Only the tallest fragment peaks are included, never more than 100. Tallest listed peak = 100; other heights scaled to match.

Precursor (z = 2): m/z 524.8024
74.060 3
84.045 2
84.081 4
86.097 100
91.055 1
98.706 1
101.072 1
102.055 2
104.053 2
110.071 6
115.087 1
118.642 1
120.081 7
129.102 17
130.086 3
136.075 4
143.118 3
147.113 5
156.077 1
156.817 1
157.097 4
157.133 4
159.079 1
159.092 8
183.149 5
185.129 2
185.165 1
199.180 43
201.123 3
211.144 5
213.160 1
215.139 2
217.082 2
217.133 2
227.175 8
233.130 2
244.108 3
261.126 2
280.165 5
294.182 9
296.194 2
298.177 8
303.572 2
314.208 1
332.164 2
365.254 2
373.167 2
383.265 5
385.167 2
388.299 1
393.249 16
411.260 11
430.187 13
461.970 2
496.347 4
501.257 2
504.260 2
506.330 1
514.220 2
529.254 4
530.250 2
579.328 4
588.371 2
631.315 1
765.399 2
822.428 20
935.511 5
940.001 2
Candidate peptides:
1. LLGWWVFK, probability 99%
Modified residues: none; Chemical formula: C56H77N11O9; Monoisotopic mass: 1047.5906 Da; Cleavages seen: 6 of 7; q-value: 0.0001; Protein's organism: Bos taurus; Measured neutral mass: 1047.590 Da; Stretches of unproven order: G3-W4
Identified fragments:
84.08	imm K-NH3
86.10	imm L/I
120.08	imm F
129.10	y(1)-H2O
130.09	y(1)-NH3
147.11	y(1)
159.09	imm W
199.18	a(2)
227.18	b(2)
244.11	int. GW
294.18	y(2)
373.17	int. WW
393.25	y(3)
430.19	int. GWW
529.25	int. GWWV
579.33	y(4)
822.43	y(6)
935.51	y(7)

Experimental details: The sample was obtained from Bos taurus. Proteins were cut into peptides with trypsin. These spectra were measured on Q Exactive HF.